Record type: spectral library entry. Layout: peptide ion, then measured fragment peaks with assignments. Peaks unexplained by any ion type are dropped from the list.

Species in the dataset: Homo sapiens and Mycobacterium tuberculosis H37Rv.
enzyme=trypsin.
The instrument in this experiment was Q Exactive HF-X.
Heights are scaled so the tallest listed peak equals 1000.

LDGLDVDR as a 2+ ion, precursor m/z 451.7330
-----
158.092	75 <y1-NH3>
175.119	536 <y1>
201.123	553 <a2>
229.118	447 <b2>
286.139	232 <b3>
389.214	316 <y3>
504.240	468 <y4>
674.345	1000 <y6>
771.363	103 <y7-H2O>
789.373	618 <y7>
-----
P(correct): 99%

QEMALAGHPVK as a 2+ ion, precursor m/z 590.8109
-----
101.072	357 <a1>
102.055	408 <E immonium>
104.053	638 <M immonium>
110.072	782 <H immonium>
129.103	655 <y1-H2O>
130.087	348 <y1-NH3>
147.113	898 <y1>
230.113	349 <a2>
240.098	576 <b2-H2O>
241.082	419 <b2-NH3>
258.109	608 <b2>
343.234	917 <y3>
371.138	180 <b3-H2O>
372.122	907 <b3-NH3>
410.693	213 <b8-H2O^2>
443.159	521 <b4-NH3>
537.315	394 <y5>
581.806	463 <precursor-H2O^2>
608.353	1000 <y6>
721.437	683 <y7>
792.472	865 <y8>
820.379	318 <b8-H2O>
923.516	480 <y9>
-----
P(correct): 99%

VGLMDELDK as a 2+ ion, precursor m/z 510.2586
-----
102.056	397 <E immonium>
129.102	673 <a2>
130.086	197 <y1-NH3>
147.113	357 <y1>
157.097	297 <b2>
262.140	328 <y2>
375.224	379 <y3>
619.293	624 <y5>
750.333	757 <y6>
863.417	330 <y7>
920.438	1000 <y8>
-----
P(correct): 99%